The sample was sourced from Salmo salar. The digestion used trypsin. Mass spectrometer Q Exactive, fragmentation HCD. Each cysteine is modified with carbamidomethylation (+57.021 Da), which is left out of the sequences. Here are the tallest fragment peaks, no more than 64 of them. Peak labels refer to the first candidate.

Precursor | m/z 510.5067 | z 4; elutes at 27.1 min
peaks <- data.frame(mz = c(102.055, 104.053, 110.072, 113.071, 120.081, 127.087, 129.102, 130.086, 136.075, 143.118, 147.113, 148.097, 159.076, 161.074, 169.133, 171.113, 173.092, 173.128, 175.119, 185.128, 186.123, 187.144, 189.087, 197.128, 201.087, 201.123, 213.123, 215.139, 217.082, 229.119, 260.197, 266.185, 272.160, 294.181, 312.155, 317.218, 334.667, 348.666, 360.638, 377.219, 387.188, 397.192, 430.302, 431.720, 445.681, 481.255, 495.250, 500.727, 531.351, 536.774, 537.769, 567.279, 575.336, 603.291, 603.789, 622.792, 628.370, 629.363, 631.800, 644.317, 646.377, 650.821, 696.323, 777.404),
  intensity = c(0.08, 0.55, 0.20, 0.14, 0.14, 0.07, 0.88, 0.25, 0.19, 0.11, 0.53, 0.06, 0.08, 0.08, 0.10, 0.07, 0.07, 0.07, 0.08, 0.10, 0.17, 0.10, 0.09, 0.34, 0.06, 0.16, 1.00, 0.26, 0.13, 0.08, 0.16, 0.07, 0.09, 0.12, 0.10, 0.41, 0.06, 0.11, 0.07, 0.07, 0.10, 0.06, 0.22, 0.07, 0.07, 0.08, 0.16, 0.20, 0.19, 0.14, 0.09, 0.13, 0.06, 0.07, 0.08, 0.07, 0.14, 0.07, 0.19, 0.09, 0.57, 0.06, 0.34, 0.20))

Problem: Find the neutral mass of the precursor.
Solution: M = (m/z − 1.00728) × 4 = 2037.998 Da.

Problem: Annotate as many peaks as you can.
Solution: 104.053 imm. M; 110.072 imm. H; 113.071 b2-H2O++; 129.102 y1-H2O; 130.086 y1-NH3; 143.118 LG-CO internal; 147.113 y1; 169.133 PV-CO internal; 171.113 LG internal; 173.128 VT-CO internal; 187.144 TL-CO internal; 189.087 TD-CO internal; 197.128 PV internal; 201.123 VT internal; 215.139 TL internal; 217.082 TD internal; 260.197 y2; 272.160 TLG internal; 294.181 PPV internal; 317.218 y3; 348.666 b6++; 387.188 DTLG internal; 397.192 b7++; 430.302 y4; 495.250 b9++; 531.351 y5; 536.774 b10-H2O++; 567.279 PPVTDG internal; 603.291 b11++; 603.789 b11++ isotope; 622.792 b12-H2O++; 628.370 y6-H2O; 631.800 b12++; 646.377 y6; 696.323 b6

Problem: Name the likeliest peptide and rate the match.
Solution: KNVCGHPPVTDGMDTLGLK, 0.99

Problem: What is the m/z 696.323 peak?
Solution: For m/z 696.323, the assignment is b6: the first 6 residues (KNVCGH), charge 1+.